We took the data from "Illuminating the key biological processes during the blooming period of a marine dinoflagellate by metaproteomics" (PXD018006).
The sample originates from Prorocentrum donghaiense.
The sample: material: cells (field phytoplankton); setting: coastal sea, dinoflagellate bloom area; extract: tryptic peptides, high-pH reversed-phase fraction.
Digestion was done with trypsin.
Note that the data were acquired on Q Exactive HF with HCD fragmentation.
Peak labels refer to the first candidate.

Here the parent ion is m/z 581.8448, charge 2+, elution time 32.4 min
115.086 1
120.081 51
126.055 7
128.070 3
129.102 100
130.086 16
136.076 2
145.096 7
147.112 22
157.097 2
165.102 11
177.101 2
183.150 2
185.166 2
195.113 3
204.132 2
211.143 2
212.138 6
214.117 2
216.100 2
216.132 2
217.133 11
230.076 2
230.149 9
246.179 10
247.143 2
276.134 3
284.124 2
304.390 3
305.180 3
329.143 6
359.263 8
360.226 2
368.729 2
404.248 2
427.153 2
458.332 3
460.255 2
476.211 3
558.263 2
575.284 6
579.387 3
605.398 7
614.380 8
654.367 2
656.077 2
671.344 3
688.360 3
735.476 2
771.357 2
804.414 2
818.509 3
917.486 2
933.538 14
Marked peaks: 120.081 (immonium F), 129.102 (y1-H2O), 130.086 (y1-NH3), 147.112 (y1), 212.138 (b2-H2O), 230.149 (b2), 246.179 (y2), 329.143 (DNV internal), 359.263 (y3), 360.226 (FVL internal), 458.332 (y4), 460.255 (NVFV internal), 476.211 (DNVF internal), 605.398 (y5), 804.414 (b7), 818.509 (y7), 933.538 (y8)
Proposed peptides:
* TKDNVFVLVK: 0.99
Mods: none
Chemical formula: C54H91N13O15
Calculated monoisotopic mass: 1161.6758 Da
Share of listed intensity explained: 69%
Bonds covered: 7 of 9
Neutral mass: 1161.675 Da
Order taken from the database: T1-K2, N4-V5